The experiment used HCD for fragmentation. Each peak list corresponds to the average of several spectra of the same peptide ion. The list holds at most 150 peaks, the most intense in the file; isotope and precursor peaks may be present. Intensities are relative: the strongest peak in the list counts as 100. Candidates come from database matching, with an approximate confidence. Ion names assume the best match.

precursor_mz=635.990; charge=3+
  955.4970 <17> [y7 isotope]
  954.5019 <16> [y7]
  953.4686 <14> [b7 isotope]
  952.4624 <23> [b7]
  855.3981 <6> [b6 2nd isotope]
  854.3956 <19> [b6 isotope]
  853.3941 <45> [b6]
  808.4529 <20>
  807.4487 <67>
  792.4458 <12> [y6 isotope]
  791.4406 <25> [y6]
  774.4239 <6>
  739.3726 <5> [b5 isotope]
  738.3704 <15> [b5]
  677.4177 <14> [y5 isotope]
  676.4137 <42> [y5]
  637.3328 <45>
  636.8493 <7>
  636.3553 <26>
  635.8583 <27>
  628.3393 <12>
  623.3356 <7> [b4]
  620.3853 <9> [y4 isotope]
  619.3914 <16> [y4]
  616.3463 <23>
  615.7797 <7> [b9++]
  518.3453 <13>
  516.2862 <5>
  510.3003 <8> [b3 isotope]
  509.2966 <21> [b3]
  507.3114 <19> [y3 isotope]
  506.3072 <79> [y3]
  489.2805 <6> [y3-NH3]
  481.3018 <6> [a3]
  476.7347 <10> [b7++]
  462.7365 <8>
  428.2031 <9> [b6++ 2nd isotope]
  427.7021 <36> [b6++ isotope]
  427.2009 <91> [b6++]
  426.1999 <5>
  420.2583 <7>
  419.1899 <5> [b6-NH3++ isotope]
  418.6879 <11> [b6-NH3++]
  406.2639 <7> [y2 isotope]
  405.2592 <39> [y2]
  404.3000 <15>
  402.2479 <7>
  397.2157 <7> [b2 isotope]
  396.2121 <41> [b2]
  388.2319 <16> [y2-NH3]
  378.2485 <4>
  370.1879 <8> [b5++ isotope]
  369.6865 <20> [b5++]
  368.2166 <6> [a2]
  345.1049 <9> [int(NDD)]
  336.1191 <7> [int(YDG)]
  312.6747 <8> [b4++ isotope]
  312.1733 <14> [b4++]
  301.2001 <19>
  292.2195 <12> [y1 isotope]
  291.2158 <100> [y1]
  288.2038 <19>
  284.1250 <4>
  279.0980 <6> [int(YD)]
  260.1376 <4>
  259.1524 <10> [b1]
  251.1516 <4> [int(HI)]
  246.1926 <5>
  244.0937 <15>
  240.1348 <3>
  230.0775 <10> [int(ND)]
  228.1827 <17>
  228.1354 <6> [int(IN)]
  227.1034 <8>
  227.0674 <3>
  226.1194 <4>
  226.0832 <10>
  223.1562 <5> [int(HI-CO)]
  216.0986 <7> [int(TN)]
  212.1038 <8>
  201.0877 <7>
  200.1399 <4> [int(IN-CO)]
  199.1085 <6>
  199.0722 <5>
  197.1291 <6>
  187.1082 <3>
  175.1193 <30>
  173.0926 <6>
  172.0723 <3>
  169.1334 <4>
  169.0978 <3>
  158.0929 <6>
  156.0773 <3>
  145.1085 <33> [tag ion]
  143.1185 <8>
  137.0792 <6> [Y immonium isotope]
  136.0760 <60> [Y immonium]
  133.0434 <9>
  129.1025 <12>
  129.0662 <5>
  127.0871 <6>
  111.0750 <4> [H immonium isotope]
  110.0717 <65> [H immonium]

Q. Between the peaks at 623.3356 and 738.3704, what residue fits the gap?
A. Measured gap 115.0348 versus residue mass 115.0269: a match to aspartate (D).

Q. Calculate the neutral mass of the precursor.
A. Computed: 1904.948 Da. Method: (m/z − 1.00728) × 3.

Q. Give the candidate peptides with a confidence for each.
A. (+144.10)-NHINDDVYDGLTNK(+144.10) - firm, 99%

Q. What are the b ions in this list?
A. b1, b2, b3, b4, b5, b6, b7 and b9.

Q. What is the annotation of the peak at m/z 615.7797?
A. mz=615.7797; ion=b9++; description=the first 9 residues (NHINDDVYD), charge 2+